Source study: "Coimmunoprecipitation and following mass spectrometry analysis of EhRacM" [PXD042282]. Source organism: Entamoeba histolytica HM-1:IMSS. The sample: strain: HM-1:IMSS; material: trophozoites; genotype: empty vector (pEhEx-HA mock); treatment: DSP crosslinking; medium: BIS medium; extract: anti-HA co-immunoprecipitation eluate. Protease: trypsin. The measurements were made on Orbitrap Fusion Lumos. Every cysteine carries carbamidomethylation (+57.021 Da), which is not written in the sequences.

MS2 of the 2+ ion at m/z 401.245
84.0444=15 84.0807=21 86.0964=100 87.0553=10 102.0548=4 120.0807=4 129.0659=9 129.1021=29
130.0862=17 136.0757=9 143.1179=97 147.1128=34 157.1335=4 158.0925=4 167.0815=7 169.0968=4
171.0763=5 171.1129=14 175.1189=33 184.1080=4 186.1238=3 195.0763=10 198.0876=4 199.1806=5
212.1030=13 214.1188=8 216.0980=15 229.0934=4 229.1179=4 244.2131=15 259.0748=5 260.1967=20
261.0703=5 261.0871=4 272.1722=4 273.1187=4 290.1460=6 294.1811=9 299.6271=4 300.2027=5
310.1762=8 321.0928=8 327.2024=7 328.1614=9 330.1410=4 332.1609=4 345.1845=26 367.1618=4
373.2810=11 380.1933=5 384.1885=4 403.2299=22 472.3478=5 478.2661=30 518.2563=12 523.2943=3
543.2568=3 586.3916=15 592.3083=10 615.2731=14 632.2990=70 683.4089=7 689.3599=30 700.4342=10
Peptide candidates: {"TNNVILK": "99%"}
Modified residues: none | Elemental formula: C35H64N10O11 | Theoretical neutral mass: 800.4756 Da | From protein: Uncharacterized protein (EHI_024530, C4M0J5) | Protein positions: 90-96 | Species: Entamoeba histolytica | Stretches of unproven order: none
Matched peaks: immonium K-NH3 = 84.0807; immonium L/I = 86.0964; immonium N = 87.0553; y1-H2O = 129.1021; y1-NH3 = 130.0862; y1 = 147.1128; b2-H2O = 198.0876; b2 = 216.0980; y2 = 260.1967; int(NVI) = 327.2024; int(NNV) = 328.1614; b3 = 330.1410; y3 = 373.2810; y4 = 472.3478; y5 = 586.3916; y6-NH3 = 683.4089; y6 = 700.4342